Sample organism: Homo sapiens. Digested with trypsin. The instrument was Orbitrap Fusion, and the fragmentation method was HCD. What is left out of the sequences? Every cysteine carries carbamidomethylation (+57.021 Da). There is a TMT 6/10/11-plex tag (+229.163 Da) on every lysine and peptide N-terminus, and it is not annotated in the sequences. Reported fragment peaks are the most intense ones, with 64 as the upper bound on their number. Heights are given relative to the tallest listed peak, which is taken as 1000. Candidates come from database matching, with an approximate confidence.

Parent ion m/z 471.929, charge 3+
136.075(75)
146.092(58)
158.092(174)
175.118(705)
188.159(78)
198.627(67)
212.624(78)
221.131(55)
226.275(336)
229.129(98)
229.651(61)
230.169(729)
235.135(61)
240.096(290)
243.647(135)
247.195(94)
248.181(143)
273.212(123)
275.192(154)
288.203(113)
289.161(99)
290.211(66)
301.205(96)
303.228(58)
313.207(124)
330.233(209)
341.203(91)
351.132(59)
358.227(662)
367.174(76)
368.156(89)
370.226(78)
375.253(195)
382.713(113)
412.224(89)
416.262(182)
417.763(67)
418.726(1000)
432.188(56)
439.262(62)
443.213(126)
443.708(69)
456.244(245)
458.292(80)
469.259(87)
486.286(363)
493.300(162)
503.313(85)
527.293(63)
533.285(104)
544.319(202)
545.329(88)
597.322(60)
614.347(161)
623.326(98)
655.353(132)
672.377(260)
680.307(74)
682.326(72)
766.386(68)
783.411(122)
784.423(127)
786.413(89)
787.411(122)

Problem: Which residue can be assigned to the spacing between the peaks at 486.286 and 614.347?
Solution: A residue mass of 128.059, that of glutamine (Q), matches the observed gap of 128.061.

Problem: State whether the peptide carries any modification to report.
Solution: No, none to report.

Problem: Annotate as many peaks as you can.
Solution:
175.118	y1 +R
288.203	y2 +L
416.262	y3 +Q
544.319	y4 +Q
672.377	y5 +Q
358.227	b1 +Q
486.286	b2 +Q
614.347	b3 +Q
158.092	y1-17
527.293	y4-17
655.353	y5-17
783.411	y6-17
456.244	y7-17^2
469.259	b2-17
597.322	b3-17
330.233	a1
458.292	a2
230.169	tag ion

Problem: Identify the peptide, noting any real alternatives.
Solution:
1. QQQQQQQLR - 0.99

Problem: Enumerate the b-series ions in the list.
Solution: b1, b2 and b3.